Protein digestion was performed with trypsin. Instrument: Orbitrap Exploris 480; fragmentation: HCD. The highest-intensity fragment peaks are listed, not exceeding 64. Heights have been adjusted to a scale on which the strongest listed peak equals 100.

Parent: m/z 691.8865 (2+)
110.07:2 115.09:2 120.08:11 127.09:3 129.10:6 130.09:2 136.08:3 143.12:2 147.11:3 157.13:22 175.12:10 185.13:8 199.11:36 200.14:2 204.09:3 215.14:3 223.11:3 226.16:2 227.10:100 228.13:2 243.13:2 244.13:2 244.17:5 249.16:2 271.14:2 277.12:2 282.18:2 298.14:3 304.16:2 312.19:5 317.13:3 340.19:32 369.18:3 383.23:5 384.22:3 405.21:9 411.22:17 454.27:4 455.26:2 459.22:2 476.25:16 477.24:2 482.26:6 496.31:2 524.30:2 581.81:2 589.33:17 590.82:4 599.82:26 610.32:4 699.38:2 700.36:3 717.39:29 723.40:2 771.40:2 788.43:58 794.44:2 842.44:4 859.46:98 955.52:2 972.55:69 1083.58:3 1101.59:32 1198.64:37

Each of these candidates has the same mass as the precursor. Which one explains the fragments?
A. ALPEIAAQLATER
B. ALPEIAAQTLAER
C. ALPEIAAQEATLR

Best fit: A

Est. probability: 99%
Peak assignments: {"y(1)": 175.12, "y(2)": 304.16, "y(3)": 405.21, "y(4)": 476.25, "y(5)": 589.33, "y(6)": 717.39, "y(7)": 788.43, "y(8)": 859.46, "y(9)": 972.55, "y(10)": 1101.59, "y(11)": 1198.64, "y(11)^2": 599.82, "b(2)": 185.13, "b(3)": 282.18, "b(4)": 411.22, "b(5)": 524.30, "b(8)": 794.44, "y(4)-NH3": 459.22, "y(6)-H2O": 699.38, "y(6)-NH3": 700.36, "y(7)-NH3": 771.40, "y(8)-NH3": 842.44, "y(9)-NH3": 955.52, "y(10)-H2O": 1083.58, "y(11)-H2O^2": 590.82, "a(2)": 157.13, "a(4)": 383.23, "a(5)": 496.31, "internal-PE-CO": 199.11, "internal-EI-CO": 215.14, "internal-PE": 227.10, "internal-EI": 243.13, "internal-AAQ": 271.14, "internal-LPE": 340.19, "internal-IAAQ": 384.22, "internal-PEIAA": 482.26, "internal-PEIAAQ": 610.32}